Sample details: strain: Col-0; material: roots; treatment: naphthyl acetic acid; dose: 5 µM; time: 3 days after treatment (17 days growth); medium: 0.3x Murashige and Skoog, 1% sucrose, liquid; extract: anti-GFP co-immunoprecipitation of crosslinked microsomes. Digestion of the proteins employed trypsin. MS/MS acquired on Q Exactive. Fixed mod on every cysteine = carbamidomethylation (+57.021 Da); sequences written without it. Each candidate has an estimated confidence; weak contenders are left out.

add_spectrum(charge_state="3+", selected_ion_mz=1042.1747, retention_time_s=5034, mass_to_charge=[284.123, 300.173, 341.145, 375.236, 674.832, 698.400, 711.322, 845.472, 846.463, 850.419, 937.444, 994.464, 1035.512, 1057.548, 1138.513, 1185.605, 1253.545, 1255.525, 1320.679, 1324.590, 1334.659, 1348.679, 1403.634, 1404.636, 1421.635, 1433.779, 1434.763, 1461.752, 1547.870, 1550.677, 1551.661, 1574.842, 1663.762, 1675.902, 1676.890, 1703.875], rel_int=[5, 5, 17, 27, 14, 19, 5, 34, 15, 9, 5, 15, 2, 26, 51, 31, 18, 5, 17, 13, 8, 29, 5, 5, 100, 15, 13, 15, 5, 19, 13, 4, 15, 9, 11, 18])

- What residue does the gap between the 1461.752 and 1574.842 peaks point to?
  The residue mass of leucine or isoleucine (L/I) is 113.084, which matches the gap of 113.090.

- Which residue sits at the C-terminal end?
  Arginine, R.

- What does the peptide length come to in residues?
  Peptide length = 27 residues.

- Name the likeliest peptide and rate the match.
  LRLWEFPDQYIIEPADGSGSSCLDISR
How sure: very high, 99%
Lower-ranked matches: none found

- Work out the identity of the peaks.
  * 284.12 = internal-PAD
* 300.17 = internal-LW
* 341.15 = internal-PDQ
* 375.24 = y3+
* 674.83 = b10++
* 698.40 = b5+
* 711.32 = y14++
* 845.47 = b6+
* 937.44 = y8+
* 994.46 = y9+
* 1057.55 = b8+
* 1138.51 = y11+
* 1185.61 = b9+
* 1253.55 = y12+
* 1320.68 = a10+
* 1324.59 = y13+
* 1348.68 = b10+
* 1403.63 = y14-H2O+
* 1404.64 = y14-H2O+ 13C
* 1421.64 = y14+
* 1461.75 = b11+
* 1550.68 = y15+
* 1574.84 = b12+
* 1663.76 = y16+
* 1703.88 = b13+

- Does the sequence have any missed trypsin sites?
  The count is 1, after R2.

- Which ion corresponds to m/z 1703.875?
  m/z 1703.875 corresponds to b13+, i.e. the first 13 residues (LRLWEFPDQYIIE), charge 1+.

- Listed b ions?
  b5, b6, b8, b9, b10, b11, b12 and b13.

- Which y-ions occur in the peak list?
  y3, y8, y9, y11, y12, y13, y14, y15 and y16.